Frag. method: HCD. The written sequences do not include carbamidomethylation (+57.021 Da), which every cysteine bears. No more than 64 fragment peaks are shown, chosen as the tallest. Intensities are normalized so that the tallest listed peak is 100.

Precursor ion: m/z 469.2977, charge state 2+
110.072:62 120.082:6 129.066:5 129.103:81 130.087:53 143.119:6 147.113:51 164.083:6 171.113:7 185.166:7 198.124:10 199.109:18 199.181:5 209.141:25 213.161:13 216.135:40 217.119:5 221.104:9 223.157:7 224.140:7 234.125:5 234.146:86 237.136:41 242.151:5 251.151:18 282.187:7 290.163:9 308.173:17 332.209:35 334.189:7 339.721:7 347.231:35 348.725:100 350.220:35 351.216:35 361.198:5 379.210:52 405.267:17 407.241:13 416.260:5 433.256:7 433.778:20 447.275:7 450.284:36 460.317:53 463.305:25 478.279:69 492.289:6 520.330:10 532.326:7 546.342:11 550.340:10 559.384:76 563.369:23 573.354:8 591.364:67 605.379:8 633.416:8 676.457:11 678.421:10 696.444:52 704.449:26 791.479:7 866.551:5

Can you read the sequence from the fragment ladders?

The precursor at m/z 469.2977 with charge 2+ has a neutral mass of 936.581 Da.

y ions read from the C-terminal end; the starting point is water plus a proton (19.018):
y1 147.113: +128.095 = K
y2 234.146: +87.033 = S
y3 347.231: +113.085 = L/I
y4 460.317: +113.086 = L/I
y5 559.384: +99.067 = V
y6 696.444: +137.060 = H
y8 866.551: +170.107 = tentatively A + V, or G + L/I, order unknown
Spacing between the final y ion and MH+: 71.04 = A

b ions in order from the N-terminus, measured from a proton (1.007):
b 129.066: +128.059 = tentatively Q, or A + G, order unknown
b 242.151: +113.085 = L/I
b 379.210: +137.059 = H
b 478.279: +99.069 = V
b 591.364: +113.085 = L/I
b 704.449: +113.085 = L/I
b 791.479: +87.030 = S
The last b ion falls 128.10 short of MH+ minus water, which corresponds to K

Given the precursor mass, the b ion at 129.066 and the y ion at 866.551 break bonds that are 57.02 apart: G

Result: AGLHVLLSK, 936.576 Da (calculated). These steps cannot tell L from I.

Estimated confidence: 0.99
Ion assignments:
* 110.072 = Imm-H
* 129.066 = b2
* 129.103 = y1-H2O
* 130.087 = y1-NH3
* 143.119 = GL-CO internal
* 147.113 = y1
* 171.113 = GL internal
* 185.166 = VL-CO internal
* 209.141 = HV-CO internal
* 213.161 = VL internal
* 216.135 = y2-H2O
* 217.119 = y2-NH3
* 223.157 = LH-CO internal
* 224.140 = b3-H2O
* 234.146 = y2
* 237.136 = HV internal
* 242.151 = b3
* 251.151 = LH internal
* 308.173 = GLH internal
* 339.721 = y6-H2O++
* 347.231 = y3
* 348.725 = y6++
* 350.220 = LHV internal
* 351.216 = a4
* 361.198 = b4-H2O
* 379.210 = b4
* 405.267 = y7++
* 407.241 = GLHV internal
* 433.778 = y8++
* 450.284 = a5
* 460.317 = y4
* 463.305 = LHVL internal
* 478.279 = b5
* 559.384 = y5
* 563.369 = a6
* 573.354 = b6-H2O
* 591.364 = b6
* 676.457 = a7
* 696.444 = y6
* 704.449 = b7
* 791.479 = b8
* 866.551 = y8